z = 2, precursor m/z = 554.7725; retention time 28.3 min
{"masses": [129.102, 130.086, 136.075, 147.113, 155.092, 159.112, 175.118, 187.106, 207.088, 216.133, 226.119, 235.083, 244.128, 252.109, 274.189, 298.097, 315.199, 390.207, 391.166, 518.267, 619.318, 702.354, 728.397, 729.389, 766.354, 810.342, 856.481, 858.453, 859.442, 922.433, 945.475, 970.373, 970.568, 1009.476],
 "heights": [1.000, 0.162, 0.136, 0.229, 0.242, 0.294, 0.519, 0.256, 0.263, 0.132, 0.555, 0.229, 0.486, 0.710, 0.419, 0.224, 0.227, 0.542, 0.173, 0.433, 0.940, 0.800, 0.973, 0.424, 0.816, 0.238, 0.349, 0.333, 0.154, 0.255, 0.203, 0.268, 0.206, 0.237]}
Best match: VSGVM(+15.99)TQGASR (confidence 99%)
Modifications: oxidation on M5; Molecular formula: C43H77N15O17S; Calculated monoisotopic mass: 1107.5343 Da; Precursor mass error: -3.4 ppm; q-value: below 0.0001; From protein: Lactadherin (Mfge8, P70490); Position in protein: 179-189; Organism: Rattus norvegicus
Assignments: 159.112 is a(2), 175.118 is y(1), 187.106 is b(2), 216.133 is a(3), 226.119 is b(3)-H2O, 244.128 is b(3), 390.207 is y(4), 518.267 is y(5), 619.318 is y(6), 702.354 is y(7)-CH4SO, 766.354 is y(7), 922.433 is y(9), 945.475 is y(10)-CH4SO, 1009.476 is y(10)

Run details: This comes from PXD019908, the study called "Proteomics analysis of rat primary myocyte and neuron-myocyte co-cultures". Source species: Rattus norvegicus. The sample was digested using trypsin. Instrument of acquisition: Q Exactive.